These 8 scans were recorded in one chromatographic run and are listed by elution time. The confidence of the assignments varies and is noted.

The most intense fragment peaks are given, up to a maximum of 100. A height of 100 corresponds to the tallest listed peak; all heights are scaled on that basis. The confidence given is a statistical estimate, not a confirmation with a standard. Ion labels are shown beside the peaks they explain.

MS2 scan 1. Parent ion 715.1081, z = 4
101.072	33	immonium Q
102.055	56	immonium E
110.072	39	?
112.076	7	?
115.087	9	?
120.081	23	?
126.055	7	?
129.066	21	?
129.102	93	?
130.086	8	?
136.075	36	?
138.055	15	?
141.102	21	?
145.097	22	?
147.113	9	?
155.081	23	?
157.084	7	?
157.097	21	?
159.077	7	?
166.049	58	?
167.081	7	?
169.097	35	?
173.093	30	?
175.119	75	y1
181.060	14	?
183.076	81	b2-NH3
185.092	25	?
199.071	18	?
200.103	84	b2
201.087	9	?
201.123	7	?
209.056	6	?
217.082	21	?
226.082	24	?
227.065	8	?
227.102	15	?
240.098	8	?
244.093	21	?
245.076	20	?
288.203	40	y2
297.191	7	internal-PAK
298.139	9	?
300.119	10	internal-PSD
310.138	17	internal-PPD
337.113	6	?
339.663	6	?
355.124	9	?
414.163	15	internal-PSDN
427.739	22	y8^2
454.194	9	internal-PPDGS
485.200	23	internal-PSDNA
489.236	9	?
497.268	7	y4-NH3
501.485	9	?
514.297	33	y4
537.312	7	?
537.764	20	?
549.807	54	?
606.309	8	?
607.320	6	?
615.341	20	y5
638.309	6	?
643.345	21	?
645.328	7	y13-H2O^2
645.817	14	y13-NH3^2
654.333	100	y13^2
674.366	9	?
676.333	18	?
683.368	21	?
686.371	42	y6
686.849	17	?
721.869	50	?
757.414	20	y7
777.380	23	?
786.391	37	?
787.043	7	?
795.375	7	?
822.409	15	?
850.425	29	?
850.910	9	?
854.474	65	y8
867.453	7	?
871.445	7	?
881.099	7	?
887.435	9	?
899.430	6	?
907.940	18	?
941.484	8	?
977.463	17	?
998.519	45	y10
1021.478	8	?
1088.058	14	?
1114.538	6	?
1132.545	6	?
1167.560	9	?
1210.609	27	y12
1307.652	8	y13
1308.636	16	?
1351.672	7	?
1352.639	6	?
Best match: AQPSDNAPAKGNKSPSPPDGSPAATPEIR 90%
Mods: none | Molecular formula: C120H193N37O44 | Intensity explained: 41% | Protein's organism: Homo sapiens

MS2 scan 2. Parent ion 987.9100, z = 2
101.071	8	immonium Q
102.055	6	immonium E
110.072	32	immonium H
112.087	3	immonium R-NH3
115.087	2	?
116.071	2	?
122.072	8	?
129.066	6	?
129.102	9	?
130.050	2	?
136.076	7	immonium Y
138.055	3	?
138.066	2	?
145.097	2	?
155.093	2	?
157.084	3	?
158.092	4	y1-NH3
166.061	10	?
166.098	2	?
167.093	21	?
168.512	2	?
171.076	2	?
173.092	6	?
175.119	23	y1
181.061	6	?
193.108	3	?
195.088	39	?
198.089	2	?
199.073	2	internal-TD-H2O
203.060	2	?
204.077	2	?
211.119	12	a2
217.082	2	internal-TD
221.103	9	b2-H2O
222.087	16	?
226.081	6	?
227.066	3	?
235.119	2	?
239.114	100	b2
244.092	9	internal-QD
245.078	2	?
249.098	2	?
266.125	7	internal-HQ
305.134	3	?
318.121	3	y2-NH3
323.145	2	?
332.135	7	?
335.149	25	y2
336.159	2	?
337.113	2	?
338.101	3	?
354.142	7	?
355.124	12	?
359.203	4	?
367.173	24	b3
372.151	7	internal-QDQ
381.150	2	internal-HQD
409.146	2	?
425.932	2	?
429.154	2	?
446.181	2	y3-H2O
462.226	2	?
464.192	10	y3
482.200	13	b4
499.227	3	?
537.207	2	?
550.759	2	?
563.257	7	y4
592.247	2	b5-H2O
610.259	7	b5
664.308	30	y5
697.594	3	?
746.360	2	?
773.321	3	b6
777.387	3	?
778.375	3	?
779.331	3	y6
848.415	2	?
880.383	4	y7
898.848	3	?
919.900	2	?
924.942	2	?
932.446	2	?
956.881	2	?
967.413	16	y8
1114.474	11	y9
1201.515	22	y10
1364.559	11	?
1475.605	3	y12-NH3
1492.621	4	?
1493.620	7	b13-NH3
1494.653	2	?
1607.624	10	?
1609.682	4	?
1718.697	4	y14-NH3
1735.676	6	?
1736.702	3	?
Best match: THQDQYSFSTDTVEC(+57.02)R at M+1 70%; alternatively THQDQ(+0.98)YSFSTDTVEC(+57.02)R 15%
Protein's organism: Homo sapiens

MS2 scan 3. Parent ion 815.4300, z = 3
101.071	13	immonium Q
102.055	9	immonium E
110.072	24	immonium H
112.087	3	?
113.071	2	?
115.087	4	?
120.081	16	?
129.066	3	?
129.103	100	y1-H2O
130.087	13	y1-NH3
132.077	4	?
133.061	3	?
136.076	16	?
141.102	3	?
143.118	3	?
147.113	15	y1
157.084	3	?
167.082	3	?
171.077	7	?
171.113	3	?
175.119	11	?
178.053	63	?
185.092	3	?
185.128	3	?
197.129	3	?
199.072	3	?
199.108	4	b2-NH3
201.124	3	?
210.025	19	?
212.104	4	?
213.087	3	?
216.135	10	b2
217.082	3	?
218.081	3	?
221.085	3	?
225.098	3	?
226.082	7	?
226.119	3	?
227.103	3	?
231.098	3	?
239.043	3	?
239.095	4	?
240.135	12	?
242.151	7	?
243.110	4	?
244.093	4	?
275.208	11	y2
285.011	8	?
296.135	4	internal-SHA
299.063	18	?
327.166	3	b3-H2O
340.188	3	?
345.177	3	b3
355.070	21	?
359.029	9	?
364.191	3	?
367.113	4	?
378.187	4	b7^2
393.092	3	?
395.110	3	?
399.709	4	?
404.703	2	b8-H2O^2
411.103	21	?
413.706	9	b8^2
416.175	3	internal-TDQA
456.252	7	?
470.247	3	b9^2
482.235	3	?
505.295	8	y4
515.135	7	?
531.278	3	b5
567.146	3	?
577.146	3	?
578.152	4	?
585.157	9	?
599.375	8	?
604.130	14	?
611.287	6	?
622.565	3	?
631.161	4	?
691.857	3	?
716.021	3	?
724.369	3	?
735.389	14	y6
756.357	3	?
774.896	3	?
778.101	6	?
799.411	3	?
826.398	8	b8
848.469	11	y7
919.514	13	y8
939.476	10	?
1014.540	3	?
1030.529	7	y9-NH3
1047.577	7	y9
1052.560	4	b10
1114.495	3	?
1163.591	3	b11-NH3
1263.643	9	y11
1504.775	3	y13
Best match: SKESVSHAILQTDQALTETEKK at M+1 90%
Mods: none | Molecular formula: C103H175N29O39 | Intensity explained: 41% | Protein's organism: Homo sapiens

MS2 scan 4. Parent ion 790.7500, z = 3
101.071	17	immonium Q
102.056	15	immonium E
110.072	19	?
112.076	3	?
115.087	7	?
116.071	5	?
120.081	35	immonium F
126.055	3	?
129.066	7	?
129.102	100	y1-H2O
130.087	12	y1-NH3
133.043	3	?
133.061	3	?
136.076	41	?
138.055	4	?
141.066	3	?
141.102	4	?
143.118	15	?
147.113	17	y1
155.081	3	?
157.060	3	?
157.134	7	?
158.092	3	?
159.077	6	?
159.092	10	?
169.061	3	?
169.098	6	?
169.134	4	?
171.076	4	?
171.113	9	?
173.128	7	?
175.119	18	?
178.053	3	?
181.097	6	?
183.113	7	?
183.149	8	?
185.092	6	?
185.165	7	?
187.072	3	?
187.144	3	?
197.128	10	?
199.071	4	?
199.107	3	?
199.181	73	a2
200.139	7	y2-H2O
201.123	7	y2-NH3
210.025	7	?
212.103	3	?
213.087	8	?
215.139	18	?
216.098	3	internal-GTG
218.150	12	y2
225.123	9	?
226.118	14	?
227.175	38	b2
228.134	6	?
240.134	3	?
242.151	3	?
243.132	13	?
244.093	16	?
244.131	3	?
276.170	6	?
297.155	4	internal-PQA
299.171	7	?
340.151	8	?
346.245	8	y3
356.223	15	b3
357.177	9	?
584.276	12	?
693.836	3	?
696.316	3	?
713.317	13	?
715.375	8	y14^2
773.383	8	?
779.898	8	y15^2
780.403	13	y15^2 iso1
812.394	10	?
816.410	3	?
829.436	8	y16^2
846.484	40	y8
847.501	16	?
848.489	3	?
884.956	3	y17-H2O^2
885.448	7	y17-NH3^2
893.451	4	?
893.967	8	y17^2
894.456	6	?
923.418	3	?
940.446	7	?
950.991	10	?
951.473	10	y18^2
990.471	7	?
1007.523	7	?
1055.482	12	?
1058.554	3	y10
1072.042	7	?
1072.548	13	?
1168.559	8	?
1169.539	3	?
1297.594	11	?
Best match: LLELDQ(+0.98)VEGTGRPDPQAGFKAK 50%; alternatively LLELDQVEGTGRPDPQAGFKAK at M+1 50%
Protein's organism: Homo sapiens

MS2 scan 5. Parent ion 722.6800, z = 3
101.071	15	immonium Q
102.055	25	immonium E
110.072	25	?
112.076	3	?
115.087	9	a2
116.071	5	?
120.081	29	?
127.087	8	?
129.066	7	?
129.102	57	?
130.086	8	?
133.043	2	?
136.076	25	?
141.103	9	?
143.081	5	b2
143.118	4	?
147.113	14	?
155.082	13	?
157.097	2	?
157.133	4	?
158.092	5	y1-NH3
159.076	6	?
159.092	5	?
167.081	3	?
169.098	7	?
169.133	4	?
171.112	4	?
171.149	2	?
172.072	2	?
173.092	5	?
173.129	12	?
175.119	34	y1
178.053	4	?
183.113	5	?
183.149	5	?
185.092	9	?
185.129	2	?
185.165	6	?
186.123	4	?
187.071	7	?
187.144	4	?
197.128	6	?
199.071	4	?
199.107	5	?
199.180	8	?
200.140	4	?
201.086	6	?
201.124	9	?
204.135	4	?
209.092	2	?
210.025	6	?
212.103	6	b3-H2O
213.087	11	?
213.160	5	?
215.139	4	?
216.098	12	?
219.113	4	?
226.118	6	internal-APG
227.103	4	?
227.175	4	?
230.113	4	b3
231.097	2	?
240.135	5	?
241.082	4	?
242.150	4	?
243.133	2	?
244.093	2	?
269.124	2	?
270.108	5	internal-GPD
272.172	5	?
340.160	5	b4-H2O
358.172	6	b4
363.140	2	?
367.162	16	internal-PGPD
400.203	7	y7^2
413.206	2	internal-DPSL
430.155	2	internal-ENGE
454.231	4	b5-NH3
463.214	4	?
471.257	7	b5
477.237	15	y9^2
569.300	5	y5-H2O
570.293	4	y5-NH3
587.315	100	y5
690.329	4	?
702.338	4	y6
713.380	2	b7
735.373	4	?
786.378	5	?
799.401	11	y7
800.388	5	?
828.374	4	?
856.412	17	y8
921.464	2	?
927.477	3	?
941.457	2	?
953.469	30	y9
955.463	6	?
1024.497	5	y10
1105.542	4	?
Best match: AASQILENGEEAPGPDPSLDR 99%
Mods: none | Molecular formula: C90H144N26O36 | Intensity explained: 42% | Protein's organism: Homo sapiens

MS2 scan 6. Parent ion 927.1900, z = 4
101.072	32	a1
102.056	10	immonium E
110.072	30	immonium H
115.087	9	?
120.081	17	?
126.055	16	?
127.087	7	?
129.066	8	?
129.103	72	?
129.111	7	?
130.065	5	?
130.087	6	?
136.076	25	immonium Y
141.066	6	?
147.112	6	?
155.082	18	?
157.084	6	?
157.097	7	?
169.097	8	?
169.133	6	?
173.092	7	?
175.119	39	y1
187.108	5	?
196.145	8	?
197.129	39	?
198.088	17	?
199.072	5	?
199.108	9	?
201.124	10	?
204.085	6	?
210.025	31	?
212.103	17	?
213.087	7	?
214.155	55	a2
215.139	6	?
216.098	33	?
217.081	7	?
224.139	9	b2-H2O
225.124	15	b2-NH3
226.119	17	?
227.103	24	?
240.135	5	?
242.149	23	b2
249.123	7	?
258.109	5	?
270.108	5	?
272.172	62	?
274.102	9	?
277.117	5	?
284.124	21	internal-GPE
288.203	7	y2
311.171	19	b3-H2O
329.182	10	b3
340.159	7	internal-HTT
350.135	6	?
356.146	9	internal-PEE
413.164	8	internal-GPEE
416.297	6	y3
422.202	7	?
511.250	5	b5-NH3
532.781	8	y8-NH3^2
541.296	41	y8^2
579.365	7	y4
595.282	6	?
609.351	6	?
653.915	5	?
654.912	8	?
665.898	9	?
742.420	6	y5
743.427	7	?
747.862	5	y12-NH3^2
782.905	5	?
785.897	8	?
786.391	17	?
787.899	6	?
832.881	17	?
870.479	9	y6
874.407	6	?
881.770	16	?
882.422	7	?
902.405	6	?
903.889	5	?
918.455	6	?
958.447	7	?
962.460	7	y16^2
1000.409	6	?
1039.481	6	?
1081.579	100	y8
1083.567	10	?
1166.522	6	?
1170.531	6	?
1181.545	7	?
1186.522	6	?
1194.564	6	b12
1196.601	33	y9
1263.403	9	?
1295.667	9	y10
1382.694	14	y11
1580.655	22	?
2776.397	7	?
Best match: QLSQATAAATNHTTDN(+0.98)GVGPEEESVDPNQYYKIR 55%; alternatively QLSQATAAATNHTTDNGVGPEEESVDPNQYYKIR at M+1 25%; alternatively QLSQATAAATN(+0.98)HTTDNGVGPEEESVDPNQYYKIR 10%; alternatively anything else 10%
Protein's organism: Homo sapiens

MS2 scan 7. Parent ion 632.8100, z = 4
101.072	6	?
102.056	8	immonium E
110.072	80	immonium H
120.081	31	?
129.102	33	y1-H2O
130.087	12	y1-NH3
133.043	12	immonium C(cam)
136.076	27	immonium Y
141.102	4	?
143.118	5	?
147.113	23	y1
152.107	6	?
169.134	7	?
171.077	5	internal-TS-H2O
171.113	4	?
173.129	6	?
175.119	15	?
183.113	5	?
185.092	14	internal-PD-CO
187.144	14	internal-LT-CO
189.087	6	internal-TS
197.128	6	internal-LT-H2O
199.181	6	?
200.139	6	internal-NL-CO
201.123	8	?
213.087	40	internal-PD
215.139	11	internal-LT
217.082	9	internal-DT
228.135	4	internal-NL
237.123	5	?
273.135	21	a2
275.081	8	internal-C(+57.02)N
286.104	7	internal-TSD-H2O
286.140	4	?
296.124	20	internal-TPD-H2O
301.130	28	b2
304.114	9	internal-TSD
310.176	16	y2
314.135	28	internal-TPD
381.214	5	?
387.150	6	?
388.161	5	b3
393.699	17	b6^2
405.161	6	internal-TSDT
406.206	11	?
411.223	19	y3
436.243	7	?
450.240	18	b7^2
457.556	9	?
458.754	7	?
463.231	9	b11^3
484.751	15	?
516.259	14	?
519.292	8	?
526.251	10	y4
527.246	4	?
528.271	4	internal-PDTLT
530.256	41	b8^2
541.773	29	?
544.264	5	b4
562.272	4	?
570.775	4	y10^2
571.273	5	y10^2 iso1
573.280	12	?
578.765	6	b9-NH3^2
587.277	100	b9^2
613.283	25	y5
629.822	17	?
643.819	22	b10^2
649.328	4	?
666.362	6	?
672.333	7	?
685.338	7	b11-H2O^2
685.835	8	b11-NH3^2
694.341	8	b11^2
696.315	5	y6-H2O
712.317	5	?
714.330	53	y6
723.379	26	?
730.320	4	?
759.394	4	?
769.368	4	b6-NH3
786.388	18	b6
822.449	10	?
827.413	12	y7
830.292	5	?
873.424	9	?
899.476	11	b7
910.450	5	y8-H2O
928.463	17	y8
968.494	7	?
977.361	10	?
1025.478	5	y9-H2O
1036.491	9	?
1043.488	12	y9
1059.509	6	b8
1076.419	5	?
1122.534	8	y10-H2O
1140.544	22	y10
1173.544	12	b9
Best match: HYSRLEIC(+57.02)NLTPDTLTSDTYK at M+1 90%
Mods: carbamidomethylation on C8 | Molecular formula: C109H171N29O38S | Intensity explained: 72% | Protein's organism: Homo sapiens

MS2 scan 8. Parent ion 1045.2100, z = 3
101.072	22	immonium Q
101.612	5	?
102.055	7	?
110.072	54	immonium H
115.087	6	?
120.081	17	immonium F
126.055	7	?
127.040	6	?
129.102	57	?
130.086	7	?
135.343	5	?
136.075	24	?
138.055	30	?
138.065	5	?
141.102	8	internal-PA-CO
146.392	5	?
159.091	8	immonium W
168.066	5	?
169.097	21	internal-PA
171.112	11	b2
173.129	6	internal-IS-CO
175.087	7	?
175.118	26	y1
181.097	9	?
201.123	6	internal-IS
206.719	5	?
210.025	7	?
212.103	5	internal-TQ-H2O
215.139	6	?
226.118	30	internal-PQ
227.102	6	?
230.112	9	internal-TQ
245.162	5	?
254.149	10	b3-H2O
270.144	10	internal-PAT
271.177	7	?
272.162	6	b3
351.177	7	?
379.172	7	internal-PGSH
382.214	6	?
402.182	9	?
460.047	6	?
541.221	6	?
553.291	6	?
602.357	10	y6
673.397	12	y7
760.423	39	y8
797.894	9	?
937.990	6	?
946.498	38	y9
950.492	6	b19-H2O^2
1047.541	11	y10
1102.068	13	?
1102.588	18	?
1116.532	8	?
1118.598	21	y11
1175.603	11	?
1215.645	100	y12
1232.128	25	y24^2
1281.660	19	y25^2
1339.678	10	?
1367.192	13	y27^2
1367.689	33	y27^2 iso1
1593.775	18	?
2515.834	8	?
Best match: IGTQGNVNFGGRPQLPGSHPATWSAGGIISR at M+1 90%
Mods: none | Molecular formula: C137H214N44O41 | Intensity explained: 62% | Protein's organism: Homo sapiens

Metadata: Sample: Homo sapiens. The study maps proteome changes in primary human peripheral blood mononuclear cells after inflammatory stimulation and after additional treatment with the anti-inflammatory drug dexamethasone. This dataset holds only the cytoplasmic protein fractions of stimulated, dexamethasone-treated cells from three donors, each measured in several runs. Recorded for this sample: material: peripheral blood mononuclear cells; treatment: inflammatory stimulation plus dexamethasone; extract: cytoplasmic proteins. Digestion: trypsin. Fragmentation was done with HCD.